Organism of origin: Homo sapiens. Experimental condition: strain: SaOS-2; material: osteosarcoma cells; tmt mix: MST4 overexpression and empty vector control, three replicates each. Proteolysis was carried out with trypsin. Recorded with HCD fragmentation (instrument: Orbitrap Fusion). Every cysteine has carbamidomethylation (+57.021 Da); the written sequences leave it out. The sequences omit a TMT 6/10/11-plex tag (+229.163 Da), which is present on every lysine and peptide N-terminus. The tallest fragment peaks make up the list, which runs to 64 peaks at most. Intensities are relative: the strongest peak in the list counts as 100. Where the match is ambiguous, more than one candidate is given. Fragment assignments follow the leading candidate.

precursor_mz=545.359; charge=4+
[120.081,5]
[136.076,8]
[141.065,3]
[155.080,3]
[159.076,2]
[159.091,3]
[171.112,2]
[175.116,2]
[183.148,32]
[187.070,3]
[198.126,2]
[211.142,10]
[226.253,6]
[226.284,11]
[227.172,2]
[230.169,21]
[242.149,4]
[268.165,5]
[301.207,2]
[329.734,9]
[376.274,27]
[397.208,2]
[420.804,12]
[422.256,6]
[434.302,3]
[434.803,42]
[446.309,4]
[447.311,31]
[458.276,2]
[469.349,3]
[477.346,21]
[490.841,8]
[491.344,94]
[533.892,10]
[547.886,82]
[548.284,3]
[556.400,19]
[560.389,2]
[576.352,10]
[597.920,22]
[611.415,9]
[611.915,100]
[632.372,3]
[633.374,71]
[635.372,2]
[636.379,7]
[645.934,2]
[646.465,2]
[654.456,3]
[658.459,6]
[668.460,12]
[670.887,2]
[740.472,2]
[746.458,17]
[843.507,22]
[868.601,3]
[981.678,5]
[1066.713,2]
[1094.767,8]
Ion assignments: y1 = 376.27; y2 = 447.31; y3 = 576.35; y4 = 633.37; y5 = 746.46; y6 = 843.51; y6 2+ = 422.26; b1 = 301.21; b2 = 658.46; b2 2+ = 329.73; b4 = 868.60; b4 2+ = 434.80; b5 = 981.68; b5 2+ = 491.34; b6 = 1094.77; b6 2+ = 547.89; b7 2+ = 611.92; b8 2+ = 668.46; int(GE-CO) = 159.08; int(IG) = 171.11; int(PL-CO) = 183.15; int(GE) = 187.07; int(PL) = 211.14; int(LL) = 227.17; int(LQ) = 242.15; int(PIG) = 268.17; int(PIGE) = 397.21; intact tag = 230.17
Sequence: AKPLLLQLPIGEAK
Confidence: 99%
Mods: only the fixed ones
Formula: C94[13C]12H183N20[15N]3O24
Theoretical neutral mass: 2177.4120 Da
Matched intensity: 77%
Bonds covered: 12 of 13
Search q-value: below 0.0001
Neutral mass: 2177.407 Da